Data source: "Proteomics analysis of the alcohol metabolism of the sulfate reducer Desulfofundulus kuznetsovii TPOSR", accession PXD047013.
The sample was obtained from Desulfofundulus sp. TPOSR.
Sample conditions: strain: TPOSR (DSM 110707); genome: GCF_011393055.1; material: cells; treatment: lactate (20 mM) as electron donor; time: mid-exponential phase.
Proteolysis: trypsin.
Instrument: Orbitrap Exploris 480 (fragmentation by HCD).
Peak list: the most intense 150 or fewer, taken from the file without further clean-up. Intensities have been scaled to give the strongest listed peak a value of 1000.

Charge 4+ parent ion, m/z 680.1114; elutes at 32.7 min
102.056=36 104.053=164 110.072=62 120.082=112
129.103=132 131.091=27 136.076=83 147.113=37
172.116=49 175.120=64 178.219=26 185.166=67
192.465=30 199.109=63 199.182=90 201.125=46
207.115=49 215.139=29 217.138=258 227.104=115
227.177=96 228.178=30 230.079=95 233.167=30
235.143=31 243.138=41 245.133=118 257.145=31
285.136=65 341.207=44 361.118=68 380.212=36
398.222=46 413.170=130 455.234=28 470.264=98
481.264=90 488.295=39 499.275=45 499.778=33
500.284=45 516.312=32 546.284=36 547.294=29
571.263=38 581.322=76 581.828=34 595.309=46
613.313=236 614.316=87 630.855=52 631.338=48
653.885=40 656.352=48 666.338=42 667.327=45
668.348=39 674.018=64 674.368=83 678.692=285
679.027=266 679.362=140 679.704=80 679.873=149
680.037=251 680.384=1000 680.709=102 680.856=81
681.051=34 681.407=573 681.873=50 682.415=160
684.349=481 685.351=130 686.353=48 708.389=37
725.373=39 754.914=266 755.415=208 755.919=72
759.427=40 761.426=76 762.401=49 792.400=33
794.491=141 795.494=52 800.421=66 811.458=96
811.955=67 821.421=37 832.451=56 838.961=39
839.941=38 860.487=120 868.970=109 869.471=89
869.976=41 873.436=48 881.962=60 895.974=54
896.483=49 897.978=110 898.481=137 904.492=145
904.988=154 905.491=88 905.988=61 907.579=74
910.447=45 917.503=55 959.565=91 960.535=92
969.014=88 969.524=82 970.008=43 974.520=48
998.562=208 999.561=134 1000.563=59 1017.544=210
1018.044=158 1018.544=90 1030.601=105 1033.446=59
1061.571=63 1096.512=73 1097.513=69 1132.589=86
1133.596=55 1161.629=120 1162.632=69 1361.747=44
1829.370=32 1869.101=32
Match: HFITNAPEADIFTVMAVTDKSKGPK
Confidence: 0.99
PTMs: none
Theoretical neutral mass: 2716.3894 Da
Cleavages seen: 18 of 24
Residues the ladder does not order: H1-F2, T18-K20, S21-P24
Peak labels: 684.349 [b6], 754.914 [y14²⁺], 613.313 [b5], 1017.544 [y19²⁺], 755.415 [y14²⁺ 13C], 104.053 [immonium M], 1018.044 [y19²⁺ 13C], 904.988 [y17²⁺ 13C], 904.492 [y17²⁺], 129.103 [y1-H2O], 685.351 [b6 13C], 413.170 [internal-PEAD], 860.487 [y8], 1161.629 [y11], 227.104 [internal-PE], 120.082 [immonium F], 868.970 [y16²⁺], 1030.601 [y10], 811.458 [y15²⁺], 959.565 [y9], 1018.544 [y19²⁺ 13C2], 481.264 [b4-H2O], 869.471 [y16²⁺ 13C], 969.014 [y18²⁺], 905.491 [y17²⁺ 13C2], 614.316 [b5 13C], 969.524 [y18²⁺ 13C], 581.322 [y11²⁺], 1096.512 [b10], 755.919 [y14²⁺ 13C2], 1097.513 [b10 13C], 1162.632 [y11 13C], 811.955 [y15²⁺ 13C], 285.136 [b2], 199.109 [internal-PE-CO], 110.072 [immonium H], 905.988 [y17²⁺ 13C3], 895.974 [y17-NH3²⁺], 630.855 [y12²⁺], 896.483 [y17-NH3²⁺ 13C], 656.352 [a6], 686.353 [b6 13C2], 595.309 [b5-H2O], 201.125 [internal-TV], 398.222 [b3], 499.275 [b4], 910.447 [b8], 667.327 [b6-NH3], 1361.747 [y13], 666.338 [b6-H2O], 869.976 [y16²⁺ 13C2], 147.113 [y1], 102.056 [immonium E], 380.212 [b3-H2O], 581.828 [y11²⁺ 13C], 516.312 [y5], 257.145 [a2], 215.139 [internal-IT]